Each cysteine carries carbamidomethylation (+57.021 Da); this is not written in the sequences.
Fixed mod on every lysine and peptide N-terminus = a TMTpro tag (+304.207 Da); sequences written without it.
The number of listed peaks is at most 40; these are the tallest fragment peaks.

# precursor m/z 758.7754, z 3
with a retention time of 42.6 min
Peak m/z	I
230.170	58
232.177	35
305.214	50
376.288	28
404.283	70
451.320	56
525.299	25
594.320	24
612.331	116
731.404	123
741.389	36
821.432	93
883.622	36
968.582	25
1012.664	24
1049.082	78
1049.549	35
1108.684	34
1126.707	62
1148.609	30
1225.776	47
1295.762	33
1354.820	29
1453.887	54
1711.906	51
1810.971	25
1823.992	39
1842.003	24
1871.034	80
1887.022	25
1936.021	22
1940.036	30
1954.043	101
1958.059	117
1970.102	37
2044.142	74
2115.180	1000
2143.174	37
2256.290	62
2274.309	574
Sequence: VGGTSDVEVNEKK
Probability: 99%
Mods: only the fixed ones
Chemical formula: C80[13C]21H171N19[15N]6O32
Cleavages seen: 8 of 12
Protein match: 60 kDa heat shock protein, mitochondrial (Hspd1, P63039)
Protein positions: 406-418
Neutral mass: 2273.304 Da
Fragment annotation:
| m/z | ion |
|---|---|
| 305.21 | cleaved tag |
| 376.29 | a1 |
| 404.28 | b1 |
| 451.32 | y1 |
| 821.43 | b6 |
| 883.62 | y2 |
| 1012.66 | y3 |
| 1049.55 | b8 |
| 1126.71 | y4 |
| 1148.61 | b9 |
| 1225.78 | y5 |
| 1354.82 | y6 |
| 1453.89 | y7 |
| 1823.99 | b12 |
| 1871.03 | y12 |
| 2274.31 | parent |

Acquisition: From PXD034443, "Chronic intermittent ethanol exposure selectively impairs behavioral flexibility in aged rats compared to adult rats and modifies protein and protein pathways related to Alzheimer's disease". Species: Rattus norvegicus. Conditions of this sample: material: hippocampus; time: aged (70 weeks old at start); tmt mix: ethanol gavage and water gavage rats; fraction: 1. Proteins were digested with trypsin. Instrument used: Q Exactive HF.